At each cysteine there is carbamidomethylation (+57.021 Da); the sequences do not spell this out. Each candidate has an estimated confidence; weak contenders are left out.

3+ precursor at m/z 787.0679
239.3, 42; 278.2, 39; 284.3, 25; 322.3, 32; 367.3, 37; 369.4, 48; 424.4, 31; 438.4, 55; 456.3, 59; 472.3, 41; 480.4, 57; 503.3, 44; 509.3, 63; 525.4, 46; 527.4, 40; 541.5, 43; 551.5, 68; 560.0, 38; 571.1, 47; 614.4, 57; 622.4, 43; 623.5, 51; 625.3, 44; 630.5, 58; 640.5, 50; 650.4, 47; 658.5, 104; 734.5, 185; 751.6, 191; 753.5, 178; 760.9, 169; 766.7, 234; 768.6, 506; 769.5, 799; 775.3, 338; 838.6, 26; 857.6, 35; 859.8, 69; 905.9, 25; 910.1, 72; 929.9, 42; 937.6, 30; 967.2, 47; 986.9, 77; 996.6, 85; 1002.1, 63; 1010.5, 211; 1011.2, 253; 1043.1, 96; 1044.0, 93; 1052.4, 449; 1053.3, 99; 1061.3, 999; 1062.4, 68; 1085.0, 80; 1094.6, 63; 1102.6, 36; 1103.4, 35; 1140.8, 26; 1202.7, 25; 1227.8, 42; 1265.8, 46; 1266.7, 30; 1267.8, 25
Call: THTSNTNTFQSPNHGPLGVLTK(+8)
Est. probability: 99%
Other candidates: n/a
Modifications: a heavy SILAC label on K22
Molecular formula: C95[13C]6H159N29[15N]2O34
Monoisotopic mass: 2358.1808 Da
Intensity explained: 38%
Backbone bonds with an ion: 12 of 21
Protein: asparaginase (ansA, A0A0H3KCT5)
Location: 161-182
Fragment matches: 369.4: y3 | 525.4: y5 | 1140.8: y11 | 571.1: y11^2+ | 1227.8: y12 | 859.8: y16^2+ | 910.1: y17^2+ | 967.2: y18^2+ | 1010.5: y19^2+ | 1061.3: y20^2+ | 753.5: y21^3+ | 857.6: b8 | 1052.4: b20^2+ | 775.3: b14-18^2+ | 658.5: b19-18^3+ or b12^2+

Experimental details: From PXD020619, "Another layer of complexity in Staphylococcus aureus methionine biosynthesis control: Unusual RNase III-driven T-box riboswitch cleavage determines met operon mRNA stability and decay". The sample was obtained from Staphylococcus aureus subsp. aureus str. Newman. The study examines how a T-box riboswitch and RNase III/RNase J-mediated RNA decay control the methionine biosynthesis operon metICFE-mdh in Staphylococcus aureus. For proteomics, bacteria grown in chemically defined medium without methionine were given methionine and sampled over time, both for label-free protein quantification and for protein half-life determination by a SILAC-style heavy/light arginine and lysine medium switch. Recorded for this sample: strain: Newman; material: cells; medium: chemically defined medium without methionine; treatment: methionine addition after methionine deprivation; dose: 10 mM methionine. Digested with trypsin. Fragment masses are of low resolution, good to about 0.5 m/z.